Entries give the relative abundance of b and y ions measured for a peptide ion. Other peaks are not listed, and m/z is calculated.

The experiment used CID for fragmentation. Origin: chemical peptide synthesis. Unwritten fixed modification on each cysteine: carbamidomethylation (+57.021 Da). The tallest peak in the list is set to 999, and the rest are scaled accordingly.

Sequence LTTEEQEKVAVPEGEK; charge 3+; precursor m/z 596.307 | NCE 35
215.139 42 b2
280.140 14 y5++
480.238 28 b8++
529.772 42 b9++
559.272 194 y5
565.290 83 b10++
614.825 42 b11++
658.341 83 y6
671.846 55 y12++
729.378 111 y7
736.367 69 y13++
786.891 999 y14++
828.446 28 y8
831.373 14 b7
837.415 139 y15++
959.468 28 b8

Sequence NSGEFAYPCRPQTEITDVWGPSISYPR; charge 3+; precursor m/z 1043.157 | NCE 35
361.695 10 y6++
388.146 10 b4
435.235 50 y3
438.732 10 y8++
522.267 90 y4
531.772 10 y9++
535.215 30 b5
581.306 10 y10++
591.753 10 b10++
606.252 50 b6
635.351 30 y5
638.820 30 y11++
640.280 30 b11++
689.344 40 y12++
704.309 30 b12++
722.383 30 y6
745.886 30 y13++
754.833 30 b13++
769.315 170 b7
810.407 70 y14++
819.436 480 y7
866.368 40 b8
875.896 70 b15++
876.457 809 y8
924.960 50 y16++
926.420 130 b16++
973.486 100 y17++
983.934 190 b17++
1026.399 370 b9
1033.468 290 b18++
1051.537 20 y18++
1062.537 679 y9
1126.507 500 b19++
1131.552 40 y19++
1155.018 410 b20++
1161.605 90 y10
1180.079 999 y20++
1182.500 220 b10
1203.545 40 b21++
1247.061 40 b22++
1261.610 310 y21++
1276.632 80 y11
1279.552 60 b11
1297.129 60 y22++
1303.603 90 b23++
1347.119 40 b24++
1370.663 160 y23++
1377.680 90 y12
1407.611 20 b12
1428.650 130 b25++
1435.184 50 y24++
1463.695 50 y25++
1477.177 10 b26++
1490.764 30 y13
1619.806 20 y14
1720.854 10 y15

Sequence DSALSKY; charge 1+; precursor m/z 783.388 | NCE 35
274.103 350 b3
310.176 410 y2
387.187 430 b4
397.208 649 y3
474.219 969 b5
510.292 240 y4
581.329 200 y5
602.314 220 b6
668.361 999 y6

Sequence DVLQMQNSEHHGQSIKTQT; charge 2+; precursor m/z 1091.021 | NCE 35
328.187 20 b3
456.245 40 b4
477.267 210 y4
587.286 60 b5
590.351 60 y5
591.764 20 b10++
660.294 20 b11++
677.383 100 y6
715.344 30 b6
752.833 130 b13++
796.350 100 b14++
797.882 10 y14++
805.441 30 y7
829.387 90 b7
852.892 140 b15++
862.463 260 y8
863.402 250 y15++
916.939 629 b16++
927.432 120 y16++
967.463 170 b17++
983.974 280 y17++
999.522 370 y9
1031.492 999 b18++
1033.508 360 y18++
1045.462 50 b9
1136.581 260 y10
1182.521 250 b10
1265.623 60 y11
1319.580 310 b11
1352.655 130 y12
1376.601 80 b12
1466.698 140 y13
1504.660 190 b13
1591.692 30 b14
1594.757 40 y14
1704.776 150 b15
1725.797 60 y15
1832.871 20 b16

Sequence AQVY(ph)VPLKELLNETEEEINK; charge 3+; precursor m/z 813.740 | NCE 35
261.156 20 y2
299.171 30 b3
374.240 20 y3
503.282 20 y4
542.201 50 b4
553.254 20 y9++
554.776 10 b9++
609.796 20 y10++
611.318 40 b10++
632.325 50 y5
641.269 130 b5
667.860 20 b11++
724.881 20 b12++
730.859 20 y12++
738.322 10 b6
761.368 70 y6
789.402 40 b13++
794.907 50 y13++
839.926 30 b14++
851.406 40 b7
862.415 90 y7
899.975 350 y15++
904.448 20 b15++
949.509 130 y16++
968.969 50 b16++
979.501 10 b8
991.458 50 y8
1033.490 40 b17++
1071.024 569 y17++
1090.032 50 b18++
1105.501 120 y9
1108.544 10 b9
1120.558 999 y18++
1147.054 20 b19++
1218.585 40 y10
1221.628 20 b10
1334.712 20 b11

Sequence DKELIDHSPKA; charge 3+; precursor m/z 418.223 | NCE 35
201.621 94 y4++
218.150 125 y2
243.632 62 b4++
244.129 250 b2
270.150 468 y5++
300.174 62 b5++
315.203 156 y3
327.664 156 y6++
357.687 156 b6++
373.172 250 b3
384.206 125 y7++
402.235 500 y4
426.217 156 b7++
440.748 250 y8++
469.733 156 b8++
486.256 281 b4
505.269 999 y9++
518.259 250 b9++
539.294 281 y5
569.317 94 y10++
582.306 687 b10++
599.340 125 b5
654.321 125 y6
714.367 187 b6
767.405 31 y7

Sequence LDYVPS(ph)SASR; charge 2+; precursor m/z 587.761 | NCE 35
175.119 30 y1
229.118 20 b2
262.151 10 y2
342.639 20 y6++
392.182 270 b3
473.705 120 y8++
491.250 390 b4
531.219 40 y9++
684.271 999 y6
783.340 90 y7
946.403 50 y8

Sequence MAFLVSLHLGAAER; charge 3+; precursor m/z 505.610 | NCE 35
175.119 60 y1
203.085 80 b2
350.153 90 b3
375.199 10 y3
377.204 30 y7++
433.746 30 y8++
450.244 20 b8++
463.237 70 b4
477.262 190 y9++
526.796 350 y10++
562.306 40 b5
583.338 300 y11++
616.341 20 y6
649.338 10 b6
656.872 999 y12++
692.391 330 y13++

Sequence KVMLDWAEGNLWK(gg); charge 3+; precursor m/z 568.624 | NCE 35
228.171 30 b2
261.156 549 y1
280.663 10 y3++
294.165 10 b5++
337.685 20 y4++
359.211 70 b3
366.195 40 y5++
387.204 60 b6++
422.723 100 b7++
430.717 150 y6++
447.235 410 y2
466.235 170 y7++
472.295 130 b4
487.244 150 b8++
515.755 110 b9++
559.275 330 y8++
560.319 290 y3
572.776 10 b10++
587.322 80 b5
616.788 80 y9++
629.318 470 b11++
673.330 100 y10++
674.362 70 y4
722.358 999 b12++
731.383 280 y5
738.851 100 y11++
773.401 100 b6
788.385 70 y12++
844.439 100 b7
860.426 140 y6
931.463 30 y7
973.481 30 b8
1030.503 20 b9
1144.546 20 b10
1257.630 20 b11

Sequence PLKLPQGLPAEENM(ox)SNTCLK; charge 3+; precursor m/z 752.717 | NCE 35
339.239 30 b3
367.732 40 b7++
420.228 20 y3
424.274 70 b8++
435.196 20 y7++
452.323 50 b4
492.218 20 y8++
508.319 20 b10++
521.275 40 y4
572.840 20 b11++
621.260 20 y10++
635.318 40 y5
637.361 100 b12++
677.434 40 b6
694.383 50 b13++
705.305 999 y12++
722.350 130 y6
734.456 40 b7
767.900 20 b14++
790.358 20 y14++
847.540 460 b8
854.387 10 y15++
869.386 80 y7
902.914 170 y16++
918.962 40 b17++
959.456 80 y17++
983.428 110 y8
998.977 20 b18++
1015.630 30 b10
1023.503 80 y18++
1055.519 60 b19++
1080.045 10 y19++
1112.471 70 y9
1144.672 20 b11
1241.514 40 y10
1273.715 20 b12
1312.551 20 y11
1409.604 80 y12

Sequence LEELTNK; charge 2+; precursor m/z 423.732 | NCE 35
243.134 470 b2
261.156 20 y2
362.203 80 y3
367.190 20 y6++
372.177 70 b3
475.287 110 y4
485.261 50 b4
586.308 50 b5
604.330 999 y5
733.373 110 y6

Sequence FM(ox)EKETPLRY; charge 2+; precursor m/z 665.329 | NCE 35
295.111 187 b2
338.182 62 y2
424.154 187 b3
453.756 125 y7++
518.277 125 y8++
548.319 874 y4
552.249 187 b4
574.792 375 b9++
591.795 187 y9++
649.367 812 y5
681.291 187 b5
778.409 999 y6
782.339 187 b6
906.504 437 y7
1035.547 562 y8

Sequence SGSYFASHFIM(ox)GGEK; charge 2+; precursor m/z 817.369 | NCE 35
390.198 266 y4
537.234 266 y5
542.225 67 b5
613.262 67 b6
620.295 333 y11++
650.318 266 y6
701.827 266 y12++
745.343 333 y13++
797.386 599 y7
837.353 200 b8
934.445 599 y8
984.421 400 b9
1021.477 999 y9
1092.514 799 y10
1097.505 466 b10
1239.583 333 y11
1244.541 266 b11
1487.626 200 b14

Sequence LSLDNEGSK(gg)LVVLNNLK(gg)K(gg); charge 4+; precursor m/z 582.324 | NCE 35
201.123 80 b2
252.150 10 y2++
261.156 220 y1
308.692 20 y3++
314.207 10 b3
365.714 30 y4++
422.735 60 y5++
423.594 30 y9+++
429.234 40 b4
479.277 120 y6++
503.294 869 y2
504.307 240 y10+++
528.812 200 y7++
533.318 30 y11+++
543.277 40 b5
552.325 40 y12+++
586.301 20 b10++
616.378 160 y3
633.353 50 y14+++
634.888 50 y9++
635.836 160 b11++
671.696 170 y15+++
672.320 110 b6
685.370 270 b12++
689.380 40 b17+++
709.390 999 y16+++
729.341 30 b7
730.421 140 y4
738.401 659 y17+++
741.912 80 b13++
755.957 60 y10++
798.933 90 b14++
799.473 110 y11++
816.373 40 b8
827.984 80 y12++
844.464 120 y5
855.955 300 b15++
912.497 50 b16++
949.526 10 y14++
957.548 40 y6
1007.040 10 y15++
1056.616 20 y7
1058.511 10 b9
1171.595 10 b10
1270.664 10 b11